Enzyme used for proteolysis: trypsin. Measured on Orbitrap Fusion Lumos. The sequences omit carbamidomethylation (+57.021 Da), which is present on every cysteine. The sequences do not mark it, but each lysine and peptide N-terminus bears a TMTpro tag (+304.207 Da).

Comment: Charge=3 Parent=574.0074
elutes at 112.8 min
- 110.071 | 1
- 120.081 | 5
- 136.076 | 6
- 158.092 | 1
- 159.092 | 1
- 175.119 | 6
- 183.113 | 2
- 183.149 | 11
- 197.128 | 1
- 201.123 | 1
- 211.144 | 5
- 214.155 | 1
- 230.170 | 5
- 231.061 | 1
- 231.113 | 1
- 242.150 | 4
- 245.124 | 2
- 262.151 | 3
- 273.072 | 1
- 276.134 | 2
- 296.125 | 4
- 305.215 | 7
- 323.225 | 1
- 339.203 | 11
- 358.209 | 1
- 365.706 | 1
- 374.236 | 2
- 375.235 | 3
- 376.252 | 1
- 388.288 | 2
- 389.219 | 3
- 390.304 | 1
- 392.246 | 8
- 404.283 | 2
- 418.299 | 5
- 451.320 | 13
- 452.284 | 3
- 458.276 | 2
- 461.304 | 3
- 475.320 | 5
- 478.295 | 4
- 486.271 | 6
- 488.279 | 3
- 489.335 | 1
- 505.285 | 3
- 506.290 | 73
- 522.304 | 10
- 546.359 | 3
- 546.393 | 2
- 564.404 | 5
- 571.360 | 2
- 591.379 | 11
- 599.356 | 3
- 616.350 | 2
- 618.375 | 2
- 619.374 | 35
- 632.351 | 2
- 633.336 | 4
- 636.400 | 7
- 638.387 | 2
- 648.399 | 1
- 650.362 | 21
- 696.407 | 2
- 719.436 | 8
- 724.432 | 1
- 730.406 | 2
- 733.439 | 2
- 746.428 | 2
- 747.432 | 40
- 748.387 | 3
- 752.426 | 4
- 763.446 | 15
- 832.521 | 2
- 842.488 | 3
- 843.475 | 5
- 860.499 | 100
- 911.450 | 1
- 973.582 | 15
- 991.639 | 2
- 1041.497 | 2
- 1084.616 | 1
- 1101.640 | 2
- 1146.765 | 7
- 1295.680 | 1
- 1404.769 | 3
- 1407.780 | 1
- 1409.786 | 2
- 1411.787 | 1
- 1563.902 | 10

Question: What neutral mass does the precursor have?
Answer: First m/z − 1.00728, then × 3: 1719.000 Da.

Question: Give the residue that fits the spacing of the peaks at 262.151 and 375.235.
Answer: Observed difference: 113.084. Matching residue: leucine or isoleucine (L/I). Residue mass: 113.084.

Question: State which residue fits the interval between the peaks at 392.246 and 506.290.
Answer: That is a gap of 114.044, so it matches asparagine (N) (residue mass 114.043).

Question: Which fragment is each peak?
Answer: 120.081 -> immonium F; 158.092 -> y1-17; 175.119 -> y1; 183.113 -> LS-18 internal; 183.149 -> LP-28 internal; 201.123 -> LS internal; 211.144 -> LP internal; 214.155 -> LQ-28 internal; 242.150 -> LQ internal; 245.124 -> y2-17; 262.151 -> y2; 276.134 -> QF internal; 305.215 -> cleaved tag; 339.203 -> QLP internal; 358.209 -> y3-17; 375.235 -> y3; 389.219 -> LQF internal; 392.246 -> b1; 452.284 -> LQLP internal; 478.295 -> a2; 486.271 -> PLQF internal; 488.279 -> b2-18; 506.290 -> b2; 522.304 -> y4; 591.379 -> a3; 599.356 -> y10-17^2; 619.374 -> b3; 632.351 -> y5-18; 633.336 -> y5-17; 650.362 -> y5; 719.436 -> a4; 730.406 -> b4-17; 747.432 -> b4; 763.446 -> y6; 842.488 -> y7-18; 973.582 -> y8; 1084.616 -> y9-17; 1101.640 -> y9

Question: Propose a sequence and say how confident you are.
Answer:
#1 SNLQLPLQFLSR 99%

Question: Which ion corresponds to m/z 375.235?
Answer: The ion y3 gives the peak at m/z 375.235; it corresponds to the last 3 residues (LSR), charge 1+.

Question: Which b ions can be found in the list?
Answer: b1, b2, b3 and b4.